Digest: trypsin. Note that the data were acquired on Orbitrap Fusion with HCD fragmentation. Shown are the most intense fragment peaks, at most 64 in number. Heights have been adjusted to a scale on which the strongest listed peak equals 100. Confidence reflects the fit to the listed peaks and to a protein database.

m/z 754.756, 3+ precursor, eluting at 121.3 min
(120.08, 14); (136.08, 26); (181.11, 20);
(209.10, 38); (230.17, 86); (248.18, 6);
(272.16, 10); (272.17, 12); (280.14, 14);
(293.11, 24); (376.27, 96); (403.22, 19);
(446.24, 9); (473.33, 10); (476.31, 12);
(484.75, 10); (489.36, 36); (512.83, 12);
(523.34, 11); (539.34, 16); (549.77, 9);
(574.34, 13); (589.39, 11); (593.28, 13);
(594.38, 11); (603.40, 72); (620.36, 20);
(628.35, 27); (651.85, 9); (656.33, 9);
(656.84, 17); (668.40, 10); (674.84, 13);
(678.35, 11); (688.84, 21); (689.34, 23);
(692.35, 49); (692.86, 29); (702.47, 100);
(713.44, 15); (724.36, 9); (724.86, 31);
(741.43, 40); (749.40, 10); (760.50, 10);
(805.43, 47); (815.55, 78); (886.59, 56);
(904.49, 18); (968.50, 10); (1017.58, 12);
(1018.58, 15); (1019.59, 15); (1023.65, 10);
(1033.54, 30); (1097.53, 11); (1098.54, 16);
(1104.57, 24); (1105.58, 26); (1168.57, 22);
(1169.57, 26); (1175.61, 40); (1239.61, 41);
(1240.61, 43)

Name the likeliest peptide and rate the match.
[+229.1629]-SEM[+15.9949]VIYEAAHAIVNLK[+229.1629] - 0.99

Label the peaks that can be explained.
702.47 (y4), 376.27 (y1), 230.17 (whole tag), 815.55 (y5), 603.40 (y3), 886.59 (y6), 692.35 (b4), 805.43 (b5), 1240.61 (b9 M+1), 1239.61 (b9), 1175.61 (b9-CH4SO), 741.43 (b5-CH4SO), 209.10 (int AH), 489.36 (y2), 1033.54 (b7-CH4SO), 628.35 (b4-CH4SO), 1105.58 (b8-CH4SO M+1), 1169.57 (b8 M+1), 136.08 (imm. Y), 293.11 (int YE), 1104.57 (b8-CH4SO), 689.34 (b10++ M+1), 1168.57 (b8), 688.84 (b10++), 181.11 (int AH-CO), 904.49 (b6-CH4SO), 539.34 (y8-NH3++), 280.14 (int AAH), 593.28 (b3), 1097.53 (b7), 968.50 (b6), 1023.65 (y7), 724.36 (b11++), 446.24 (b2)

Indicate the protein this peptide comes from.
Coatomer subunit gamma (gammaCOP, Q8I0G5), residues 272 to 287 (not unique: other genes encoding it, 1).

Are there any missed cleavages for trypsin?
Missed sites: 0.

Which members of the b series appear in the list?
b2, b3, b4, b5, b6, b7, b8, b9, b10 and b11.